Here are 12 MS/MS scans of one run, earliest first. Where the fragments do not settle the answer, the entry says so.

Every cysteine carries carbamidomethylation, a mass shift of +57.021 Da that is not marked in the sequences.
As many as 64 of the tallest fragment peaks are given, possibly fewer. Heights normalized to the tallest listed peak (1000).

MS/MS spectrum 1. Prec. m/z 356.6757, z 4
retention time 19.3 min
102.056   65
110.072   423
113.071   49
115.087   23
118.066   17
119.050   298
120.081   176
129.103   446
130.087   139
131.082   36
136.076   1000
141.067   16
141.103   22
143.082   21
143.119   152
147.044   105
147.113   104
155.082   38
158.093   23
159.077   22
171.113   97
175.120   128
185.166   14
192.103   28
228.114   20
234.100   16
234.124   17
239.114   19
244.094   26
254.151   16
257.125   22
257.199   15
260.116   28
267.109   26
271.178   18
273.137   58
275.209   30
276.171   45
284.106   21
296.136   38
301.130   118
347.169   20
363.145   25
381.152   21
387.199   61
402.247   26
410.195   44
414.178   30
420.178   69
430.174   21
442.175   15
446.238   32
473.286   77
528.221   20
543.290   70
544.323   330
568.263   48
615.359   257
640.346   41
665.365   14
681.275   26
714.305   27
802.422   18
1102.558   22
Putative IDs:
- YGTHYHENFKK [99%]
Precursor neutral mass: 1422.674 Da
Order not fixed by the main ion series: Y1-T3, H4-Y5, E7-F9
Annotation:
immonium E	102.056
immonium H	110.072
immonium F	120.081
y1-H2O	129.103
y1-NH3	130.087
immonium Y	136.076
y1	147.113
y2-H2O	257.199
y2	275.209
internal-GTH	296.136
internal-HEN-H2O	363.145
internal-HEN	381.152
internal-YHE	430.174
internal-HENF	528.221
y5	665.365
y6	802.422
y8	1102.558

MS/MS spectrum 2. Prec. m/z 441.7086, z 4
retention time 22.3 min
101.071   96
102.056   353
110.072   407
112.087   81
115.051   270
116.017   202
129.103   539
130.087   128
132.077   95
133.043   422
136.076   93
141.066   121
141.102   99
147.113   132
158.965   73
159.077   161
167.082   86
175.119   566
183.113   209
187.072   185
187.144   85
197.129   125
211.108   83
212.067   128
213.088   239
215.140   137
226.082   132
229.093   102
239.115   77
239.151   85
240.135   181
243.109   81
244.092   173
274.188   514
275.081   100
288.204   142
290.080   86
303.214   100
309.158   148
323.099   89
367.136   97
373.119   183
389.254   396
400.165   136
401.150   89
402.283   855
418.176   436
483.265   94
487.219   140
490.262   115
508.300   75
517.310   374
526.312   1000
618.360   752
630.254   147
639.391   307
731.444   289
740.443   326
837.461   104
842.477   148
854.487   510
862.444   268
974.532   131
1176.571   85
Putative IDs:
- KECPDCGGELTDVRK [99%]
Precursor neutral mass: 1762.805 Da
Order not fixed by the main ion series: K1-C3, P4-D5, G7-E9
Annotation:
immonium E	102.056
immonium R-NH3	112.087
y1-H2O	129.103
y1-NH3	130.087
immonium C(cam)	133.043
y1	147.113
internal-GGE-H2O	226.082
b2-H2O	240.135
internal-GGE	244.092
internal-CGG	275.081
y2	303.214
internal-CPD	373.119
b3-H2O	400.165
b3-NH3	401.150
y3	402.283
b3	418.176
y4	517.310
y5	618.360
b5	630.254
y6	731.444
y7-H2O	842.477
y9	974.532
Likely interfering peptide: INNQNTLHTIR, charge 3, m/z 441.91; its peaks: y1 175.119, y2 288.204, y3 389.254, y4 526.312, y5 639.391, y6 740.443, y7 854.487

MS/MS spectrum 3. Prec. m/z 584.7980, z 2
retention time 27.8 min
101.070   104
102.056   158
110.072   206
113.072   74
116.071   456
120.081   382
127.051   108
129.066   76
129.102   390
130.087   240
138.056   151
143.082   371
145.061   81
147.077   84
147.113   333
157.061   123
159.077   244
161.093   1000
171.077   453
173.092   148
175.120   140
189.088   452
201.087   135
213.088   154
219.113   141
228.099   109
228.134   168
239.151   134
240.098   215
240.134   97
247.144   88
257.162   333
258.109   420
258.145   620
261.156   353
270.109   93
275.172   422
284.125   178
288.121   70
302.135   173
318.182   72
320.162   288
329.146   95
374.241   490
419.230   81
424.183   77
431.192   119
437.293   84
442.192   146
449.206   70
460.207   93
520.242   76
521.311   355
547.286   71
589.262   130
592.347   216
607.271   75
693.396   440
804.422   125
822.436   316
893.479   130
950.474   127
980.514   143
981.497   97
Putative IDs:
- TSSAETAFVQK [99%]
Precursor neutral mass: 1167.581 Da
Order not fixed by the main ion series: T1-S2
Annotation:
immonium Q	101.070
immonium E	102.056
immonium F	120.081
y1-H2O	129.102
y1-NH3	130.087
y1	147.113
internal-SA	159.077
a2	161.093
b2-H2O	171.077
internal-TA	173.092
b2	189.088
internal-AE	201.087
internal-AF	219.113
internal-VQ	228.134
internal-FV	247.144
y2-H2O	257.162
b3-H2O	258.109
y2-NH3	258.145
internal-SAE-H2O	270.109
y2	275.172
internal-AET-H2O	284.125
internal-SAE	288.121
internal-AET	302.135
internal-AFV	318.182
internal-TAF	320.162
b4-H2O	329.146
y3	374.241
internal-TAFV	419.230
internal-ETAF	449.206
y4	521.311
y5	592.347
y6	693.396
y7-H2O	804.422
y7	822.436
y8	893.479
y9	980.514

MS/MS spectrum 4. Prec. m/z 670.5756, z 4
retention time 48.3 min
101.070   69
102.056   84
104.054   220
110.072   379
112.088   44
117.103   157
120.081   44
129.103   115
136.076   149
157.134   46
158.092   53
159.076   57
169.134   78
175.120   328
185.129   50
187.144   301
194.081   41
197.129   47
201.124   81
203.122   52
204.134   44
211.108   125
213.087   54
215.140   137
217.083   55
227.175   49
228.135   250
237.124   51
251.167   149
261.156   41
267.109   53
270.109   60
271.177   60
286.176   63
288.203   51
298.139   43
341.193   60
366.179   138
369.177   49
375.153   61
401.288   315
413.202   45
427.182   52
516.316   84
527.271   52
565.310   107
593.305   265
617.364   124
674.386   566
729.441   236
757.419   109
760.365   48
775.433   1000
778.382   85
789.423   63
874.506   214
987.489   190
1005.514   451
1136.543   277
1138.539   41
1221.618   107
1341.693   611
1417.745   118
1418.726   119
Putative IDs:
- TLALTYNAANPDGIDSEKYDWHGK [60%]
Precursor neutral mass: 2678.273 Da
Annotation:
immonium E	102.056
immonium H	110.072
y1-H2O	129.103
immonium Y	136.076
a2	187.144
b2-H2O	197.129
y2	204.134
b2	215.140
b3	286.176
y3	341.193
y4	527.271
Likely interfering peptide: VQVEHPVSEMVTGTDIIR, charge 3, m/z 670.69; its peaks: y1 175.120, b2 228.135, y2 288.203, y3 401.288, y4 516.316, b5 593.305, y5 617.364, y6 674.386, y7 775.433, b7 789.423, b10 1136.543, y11 1221.618

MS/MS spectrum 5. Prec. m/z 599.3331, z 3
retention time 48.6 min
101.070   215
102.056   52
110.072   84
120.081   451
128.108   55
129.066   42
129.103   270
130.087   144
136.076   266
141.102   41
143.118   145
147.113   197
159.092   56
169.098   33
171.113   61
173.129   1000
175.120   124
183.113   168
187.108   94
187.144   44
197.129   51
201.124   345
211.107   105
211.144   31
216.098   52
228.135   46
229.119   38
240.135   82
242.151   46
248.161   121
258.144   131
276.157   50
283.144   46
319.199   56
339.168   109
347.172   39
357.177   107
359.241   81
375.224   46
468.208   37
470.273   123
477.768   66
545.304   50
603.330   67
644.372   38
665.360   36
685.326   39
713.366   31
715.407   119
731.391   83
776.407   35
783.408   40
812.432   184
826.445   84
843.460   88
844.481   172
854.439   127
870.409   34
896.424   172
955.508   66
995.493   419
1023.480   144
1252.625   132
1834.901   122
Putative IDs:
- RVVGQDQAVQAVADAIR [90%]
Precursor neutral mass: 1794.977 Da
Order not fixed by the main ion series: R1-Q7, A13-D14, A15-I16
Annotation:
immonium Q	101.070
y1	175.120
y3	359.241
y5	545.304
y6	644.372
y7	715.407
b7	783.408
y8-NH3	826.445
y8	843.460
b8	854.439

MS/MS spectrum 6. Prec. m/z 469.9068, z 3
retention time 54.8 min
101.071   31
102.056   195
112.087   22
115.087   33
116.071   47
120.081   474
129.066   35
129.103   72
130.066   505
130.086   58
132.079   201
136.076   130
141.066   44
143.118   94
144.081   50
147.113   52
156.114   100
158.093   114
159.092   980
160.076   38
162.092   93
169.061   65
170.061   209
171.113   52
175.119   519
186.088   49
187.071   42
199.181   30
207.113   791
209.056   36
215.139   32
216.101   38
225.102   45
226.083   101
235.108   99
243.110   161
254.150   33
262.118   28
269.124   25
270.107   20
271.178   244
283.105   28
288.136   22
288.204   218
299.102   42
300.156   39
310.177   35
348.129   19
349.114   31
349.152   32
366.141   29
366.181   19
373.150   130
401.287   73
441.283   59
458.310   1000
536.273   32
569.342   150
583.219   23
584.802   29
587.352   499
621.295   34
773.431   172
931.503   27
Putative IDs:
- SFNQGTWEGIIR [99%]
Precursor neutral mass: 1406.699 Da
Order not fixed by the main ion series: S1-F2, G5-T6
Annotation:
immonium Q	101.071
immonium E	102.056
immonium R-NH3	112.087
immonium F	120.081
internal-GI-CO	143.118
y1-NH3	158.093
immonium W	159.092
internal-EG-H2O	169.061
internal-GI	171.113
y1	175.119
internal-QG	186.088
internal-EG	187.071
a2	207.113
b2	235.108
internal-NQ	243.110
internal-FN	262.118
y2-NH3	271.178
internal-TW	288.136
y2	288.204
internal-EGI	300.156
b3	349.152
internal-WEG	373.150
y3	401.287
y4-NH3	441.283
y4	458.310
y5-H2O	569.342
y5	587.352
y6	773.431
y8	931.503

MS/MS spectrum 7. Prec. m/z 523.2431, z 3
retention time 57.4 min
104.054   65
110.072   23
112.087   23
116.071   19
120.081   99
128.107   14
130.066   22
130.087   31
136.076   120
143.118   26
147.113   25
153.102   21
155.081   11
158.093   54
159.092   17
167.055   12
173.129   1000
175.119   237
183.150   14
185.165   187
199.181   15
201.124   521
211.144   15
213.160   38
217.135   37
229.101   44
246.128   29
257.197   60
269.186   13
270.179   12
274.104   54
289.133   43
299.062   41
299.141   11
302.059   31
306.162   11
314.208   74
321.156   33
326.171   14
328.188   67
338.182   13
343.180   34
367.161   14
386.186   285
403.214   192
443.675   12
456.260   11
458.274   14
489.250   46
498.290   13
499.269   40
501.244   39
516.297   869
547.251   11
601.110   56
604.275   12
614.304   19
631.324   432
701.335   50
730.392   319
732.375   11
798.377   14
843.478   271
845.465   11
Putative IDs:
- TGDIMYDASLYYR [90%]
Precursor neutral mass: 1566.707 Da
Order not fixed by the main ion series: T1-D3, I4-L10
Annotation:
immonium M	104.054
immonium R-NH3	112.087
immonium Y	136.076
y1-NH3	158.093
y1	175.119
b3	274.104
y2-NH3	321.156
y2	338.182
y3	501.244
Likely interfering peptide: SLLVDLPMR, charge 2, m/z 522.30; its peaks: b2 201.124, y2 306.162, b3 314.208, y3 403.214, y4 516.297, y5 631.324, y6 730.392, y7 843.478

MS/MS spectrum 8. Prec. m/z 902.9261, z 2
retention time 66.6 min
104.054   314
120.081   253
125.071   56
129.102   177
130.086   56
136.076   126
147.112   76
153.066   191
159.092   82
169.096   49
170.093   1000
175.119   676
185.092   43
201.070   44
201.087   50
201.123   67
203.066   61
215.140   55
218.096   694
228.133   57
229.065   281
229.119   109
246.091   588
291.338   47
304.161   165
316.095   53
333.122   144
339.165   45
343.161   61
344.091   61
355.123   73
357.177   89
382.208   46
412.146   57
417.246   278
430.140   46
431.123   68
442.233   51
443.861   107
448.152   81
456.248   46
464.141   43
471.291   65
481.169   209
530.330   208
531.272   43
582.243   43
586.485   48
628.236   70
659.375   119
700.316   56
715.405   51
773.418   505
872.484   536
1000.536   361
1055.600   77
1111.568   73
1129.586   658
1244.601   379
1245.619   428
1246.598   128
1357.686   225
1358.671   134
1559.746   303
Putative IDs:
- NMSDLDEQVNEILER [99%]
Precursor neutral mass: 1803.838 Da
Order not fixed by the main ion series: N1-M2
Annotation:
immonium M	104.054
y1	175.119
internal-DL-CO	201.123
internal-SD	203.066
a2	218.096
internal-QV	228.133
b2-NH3	229.065
internal-DL	229.119
b2	246.091
y2	304.161
b3-NH3	316.095
b3	333.122
internal-EQV-H2O	339.165
internal-VNE	343.161
internal-EQV	357.177
y3	417.246
b4-H2O	430.140
b4-NH3	431.123
b4	448.152
internal-VNEI	456.248
y4	530.330
y5	659.375
y6	773.418
y7	872.484
y8	1000.536
y9-H2O	1111.568
y9	1129.586
y10	1244.601
y11	1357.686
y13	1559.746

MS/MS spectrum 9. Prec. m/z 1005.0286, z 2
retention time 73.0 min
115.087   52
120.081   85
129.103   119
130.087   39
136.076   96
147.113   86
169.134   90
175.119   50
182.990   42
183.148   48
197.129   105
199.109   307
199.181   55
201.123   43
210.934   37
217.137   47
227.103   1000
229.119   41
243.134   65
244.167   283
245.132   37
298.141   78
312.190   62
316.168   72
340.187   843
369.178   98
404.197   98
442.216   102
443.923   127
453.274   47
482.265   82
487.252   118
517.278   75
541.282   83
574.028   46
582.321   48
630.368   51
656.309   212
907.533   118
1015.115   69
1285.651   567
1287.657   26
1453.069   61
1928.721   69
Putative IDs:
- AAPELLEPVMNVDILCPK [90%]
Precursor neutral mass: 2008.043 Da
Order not fixed by the main ion series: A1-E4, L6-E7, P8-D13
Annotation:
a2	115.087
y1-H2O	129.103
y1-NH3	130.087
y1	147.113
y2	244.167
internal-APE	298.141
internal-PEL	340.187
b4	369.178
y3	404.197
internal-PVMN	442.216
internal-PELL	453.274
b5	482.265
y4	517.278
internal-PVMNV	541.282
y5	630.368
internal-PVMNVD	656.309
y11	1285.651

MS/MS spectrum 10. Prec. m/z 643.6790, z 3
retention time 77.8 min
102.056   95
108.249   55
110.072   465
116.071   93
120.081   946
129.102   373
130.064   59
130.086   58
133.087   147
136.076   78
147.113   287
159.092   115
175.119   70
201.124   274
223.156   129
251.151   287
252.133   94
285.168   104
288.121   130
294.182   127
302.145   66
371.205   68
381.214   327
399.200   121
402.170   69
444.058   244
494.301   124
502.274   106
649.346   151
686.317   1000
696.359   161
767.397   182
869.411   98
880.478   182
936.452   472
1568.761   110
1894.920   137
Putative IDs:
- HLPPGFTADILASDLSFK [99%]
Precursor neutral mass: 1928.015 Da
Order not fixed by the main ion series: H1-L2, P3-G5, T7-D9, S13-D14
Annotation:
immonium H	110.072
immonium F	120.081
y1-H2O	129.102
y1-NH3	130.086
y1	147.113
internal-LS	201.124
a2	223.156
b2	251.151
internal-PPG	252.133
internal-TAD	288.121
y2	294.182
y3	381.214
internal-PPGF	399.200
y4	494.301
b5	502.274
b6	649.346
y6	696.359
y7	767.397
y8	880.478
b9	936.452

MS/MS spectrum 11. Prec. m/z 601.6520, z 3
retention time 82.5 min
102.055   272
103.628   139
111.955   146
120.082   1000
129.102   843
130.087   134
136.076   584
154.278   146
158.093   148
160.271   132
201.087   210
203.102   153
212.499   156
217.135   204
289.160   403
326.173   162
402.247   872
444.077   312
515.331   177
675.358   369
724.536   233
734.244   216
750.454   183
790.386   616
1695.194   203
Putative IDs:
- TEKELLAEVDCLLGGR [90%]
Precursor neutral mass: 1801.934 Da
Order not fixed by the main ion series: T1-V9, G14-R16
Annotation:
immonium E	102.055
y1-NH3	158.093
a2	203.102
y3	289.160
y4	402.247
y5	515.331
y6	675.358
y7	790.386

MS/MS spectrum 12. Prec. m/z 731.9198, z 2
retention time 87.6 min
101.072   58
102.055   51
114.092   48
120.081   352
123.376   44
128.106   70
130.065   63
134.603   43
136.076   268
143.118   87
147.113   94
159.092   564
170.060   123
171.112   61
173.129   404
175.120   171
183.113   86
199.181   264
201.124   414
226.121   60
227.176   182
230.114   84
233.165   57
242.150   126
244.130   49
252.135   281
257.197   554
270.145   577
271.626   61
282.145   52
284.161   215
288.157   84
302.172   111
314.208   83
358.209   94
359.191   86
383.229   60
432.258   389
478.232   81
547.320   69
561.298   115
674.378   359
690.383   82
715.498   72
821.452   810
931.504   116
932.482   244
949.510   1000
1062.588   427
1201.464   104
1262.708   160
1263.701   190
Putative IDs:
- VTSLLQFIEGISR [99%]
Precursor neutral mass: 1461.825 Da
Order not fixed by the main ion series: V1-T2, G10-S12
Annotation:
immonium Q	101.072
immonium E	102.055
immonium F	120.081
internal-GI-CO	143.118
internal-GI	171.112
a2	173.129
y1	175.120
b2-H2O	183.113
internal-LL-CO	199.181
b2	201.124
internal-LL	227.176
internal-LQ	242.150
b3-H2O	270.145
internal-TSL-H2O	284.161
b3	288.157
internal-TSL	302.172
internal-SLL	314.208
y3-NH3	358.209
b4-H2O	383.229
y4	432.258
y5	561.298
y6	674.378
y7	821.452
y8-H2O	931.504
y8-NH3	932.482
y8	949.510
y9	1062.588
y11	1262.708
y11 M+1	1263.701

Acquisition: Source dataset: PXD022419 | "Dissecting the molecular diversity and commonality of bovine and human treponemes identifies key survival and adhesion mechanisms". The sample: material: cell pellet. Protein digestion was performed with trypsin. Acquisition was done on Q Exactive.